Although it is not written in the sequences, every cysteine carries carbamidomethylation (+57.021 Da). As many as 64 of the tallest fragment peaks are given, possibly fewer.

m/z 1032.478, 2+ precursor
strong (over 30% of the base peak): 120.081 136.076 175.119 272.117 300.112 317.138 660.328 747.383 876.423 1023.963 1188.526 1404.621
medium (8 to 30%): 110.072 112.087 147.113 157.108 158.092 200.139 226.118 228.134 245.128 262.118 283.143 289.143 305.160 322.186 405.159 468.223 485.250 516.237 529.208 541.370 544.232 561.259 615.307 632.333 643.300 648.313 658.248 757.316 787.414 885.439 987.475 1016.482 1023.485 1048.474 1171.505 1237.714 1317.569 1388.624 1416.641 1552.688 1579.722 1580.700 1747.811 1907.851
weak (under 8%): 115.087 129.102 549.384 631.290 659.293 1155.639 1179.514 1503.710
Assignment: RCPFVPQMGDEVYYFR
Estimated confidence: very high, 99%
Modifications: only the fixed ones
Molecular formula: C94H134N24O25S2
Matched intensity: 78%
Bonds covered: 12 of 15
Protein: PH-interacting protein (PHIP, Q8WWQ0)
Position in protein: 953-968
Protein's organism: Homo sapiens
Order not shown by the fragments: P3-F4, P6-Q7, G9-D10
Annotated peaks:
112.087,imm(R-NH3)
120.081,imm(F)
136.076,imm(Y)
157.108,y1-H2O
158.092,y1-NH3
175.119,y1
226.118,int PQ
245.128,int PF
289.143,a2
300.112,b2-NH3
305.160,y2-NH3
317.138,b2
322.186,y2
405.159,int CPF
468.223,y3-NH3
485.250,y3
529.208,int PQMGD
544.232,b4-NH3
561.259,b4
631.290,y4-NH3
632.333,a5
643.300,b5-NH3
648.313,y4
658.248,int PQMGDE
659.293,b11 2+
660.328,b5
747.383,y5
876.423,y6
885.439,b7
1016.482,b8
1023.963,precursor-NH3 2+
1048.474,y8
1171.505,b10-NH3
1179.514,y9
1188.526,b10
1317.569,b11
1404.621,y11
1416.641,b12
1747.811,y14
1907.851,y15

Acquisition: The sample was sourced from Homo sapiens. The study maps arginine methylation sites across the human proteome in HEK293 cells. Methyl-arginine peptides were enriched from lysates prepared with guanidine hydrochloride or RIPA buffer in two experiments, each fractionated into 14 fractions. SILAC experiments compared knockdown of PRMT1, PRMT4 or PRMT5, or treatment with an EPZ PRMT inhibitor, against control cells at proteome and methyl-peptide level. Sample conditions: strain: HEK293; material: cells; extract: total proteome; method: SILAC labelling; fraction: 07. The protease used was trypsin. Fragmentation used: HCD.